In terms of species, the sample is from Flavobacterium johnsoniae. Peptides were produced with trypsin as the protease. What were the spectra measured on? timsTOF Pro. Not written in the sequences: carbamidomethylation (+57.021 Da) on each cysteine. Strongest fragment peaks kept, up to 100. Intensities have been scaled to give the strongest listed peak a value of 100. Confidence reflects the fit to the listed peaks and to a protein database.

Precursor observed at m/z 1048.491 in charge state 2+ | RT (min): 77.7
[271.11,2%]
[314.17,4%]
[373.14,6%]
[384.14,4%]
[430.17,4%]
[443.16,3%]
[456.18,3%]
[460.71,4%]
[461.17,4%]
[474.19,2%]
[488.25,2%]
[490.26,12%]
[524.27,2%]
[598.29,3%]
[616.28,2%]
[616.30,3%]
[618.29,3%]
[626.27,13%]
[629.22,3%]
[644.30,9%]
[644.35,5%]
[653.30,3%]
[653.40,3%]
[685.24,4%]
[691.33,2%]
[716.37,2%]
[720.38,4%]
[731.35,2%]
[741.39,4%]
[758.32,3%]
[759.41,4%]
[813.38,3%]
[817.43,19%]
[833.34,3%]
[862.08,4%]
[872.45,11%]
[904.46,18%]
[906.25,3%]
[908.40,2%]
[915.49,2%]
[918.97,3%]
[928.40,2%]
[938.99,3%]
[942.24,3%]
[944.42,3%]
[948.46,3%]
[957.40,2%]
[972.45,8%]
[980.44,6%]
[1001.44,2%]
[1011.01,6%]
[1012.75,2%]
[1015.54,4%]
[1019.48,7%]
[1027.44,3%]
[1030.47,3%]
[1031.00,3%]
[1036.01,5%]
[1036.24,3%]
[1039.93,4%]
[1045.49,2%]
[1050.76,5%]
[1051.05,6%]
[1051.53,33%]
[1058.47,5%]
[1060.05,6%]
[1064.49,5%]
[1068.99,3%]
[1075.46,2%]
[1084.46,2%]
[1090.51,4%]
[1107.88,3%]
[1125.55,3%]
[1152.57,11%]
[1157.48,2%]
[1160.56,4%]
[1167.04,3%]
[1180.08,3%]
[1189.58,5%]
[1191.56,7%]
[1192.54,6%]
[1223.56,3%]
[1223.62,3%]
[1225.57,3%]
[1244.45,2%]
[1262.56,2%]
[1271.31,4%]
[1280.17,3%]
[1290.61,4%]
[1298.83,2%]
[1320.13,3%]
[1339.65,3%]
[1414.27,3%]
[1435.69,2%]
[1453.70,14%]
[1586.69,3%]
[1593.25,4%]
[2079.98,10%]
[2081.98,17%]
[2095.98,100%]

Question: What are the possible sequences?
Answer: EASADGINWTFSPMVDISR
Conf.: 99%

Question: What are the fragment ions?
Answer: 490.26 = y(4); 720.38 = y(6); 817.43 = y(7); 904.46 = y(8); 1051.53 = y(9); 1152.57 = y(10); 948.46 = y(17)++; 474.19 = b(5); 644.30 = b(7); 758.32 = b(8); 944.42 = b(9); 1192.54 = b(11); 1435.69 = y(12)-NH3; 456.18 = b(5)-H2O; 626.27 = b(7)-H2O; 1027.44 = b(10)-H2O; 1262.56 = b(12)-NH3; 616.30 = a(7); 2095.98 = precursor

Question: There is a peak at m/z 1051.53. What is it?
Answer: The signal at m/z 1051.53 corresponds to y(9), namely the last 9 residues (FSPMVDISR), charge 1+.

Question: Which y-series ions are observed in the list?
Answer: y4, y6, y7, y8, y9, y10 and y17.